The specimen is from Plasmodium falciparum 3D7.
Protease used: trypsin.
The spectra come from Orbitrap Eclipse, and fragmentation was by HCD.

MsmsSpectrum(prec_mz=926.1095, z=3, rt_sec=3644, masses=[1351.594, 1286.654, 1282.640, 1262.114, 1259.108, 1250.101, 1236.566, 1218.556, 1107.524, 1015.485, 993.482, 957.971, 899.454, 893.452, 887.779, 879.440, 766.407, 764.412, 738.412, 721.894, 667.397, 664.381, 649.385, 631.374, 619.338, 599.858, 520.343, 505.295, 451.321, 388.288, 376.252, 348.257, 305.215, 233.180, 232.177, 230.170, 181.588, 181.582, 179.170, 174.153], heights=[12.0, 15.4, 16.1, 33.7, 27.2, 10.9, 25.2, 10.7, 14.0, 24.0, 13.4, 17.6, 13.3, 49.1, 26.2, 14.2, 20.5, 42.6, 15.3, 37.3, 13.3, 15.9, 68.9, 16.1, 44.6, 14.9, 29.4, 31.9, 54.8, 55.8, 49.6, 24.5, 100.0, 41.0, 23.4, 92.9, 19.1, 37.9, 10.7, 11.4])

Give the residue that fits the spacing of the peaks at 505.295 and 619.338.
The gap is 114.043, which matches asparagine (N), residue mass 114.043.

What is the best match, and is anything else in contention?
* [+304.2071]-AENFK[+304.2071]EDENNDDES[+79.9663]K[+304.2071] (prob. 0.99)

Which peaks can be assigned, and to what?
tag ion	305.22
a1	348.26
b1	376.25
y1	451.32
b2	505.30
y2-H3PO4	520.34
b5 2+	599.86
b3	619.34
y3-H3PO4	649.39
b6 2+	664.38
b7 2+	721.89
a4	738.41
y4-H3PO4	764.41
b4	766.41
y5-H3PO4	879.44
parent-H3PO4 3+	893.45
b11 2+	957.97
y6-H3PO4	993.48
b12 2+	1015.49
y7-H3PO4	1107.52
y8-H3PO4	1236.57
y9-H3PO4	1351.59

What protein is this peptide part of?
Bifunctional glucose-6-phosphate 1-dehydrogenase/6-phosphogluconolactonase (GluPho, Q8IKU0), residues 688 to 702.

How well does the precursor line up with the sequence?
Error +0.3 ppm vs. calculated m/z 926.1092.

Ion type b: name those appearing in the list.
b1, b2, b3, b4, b5, b6, b7, b11 and b12.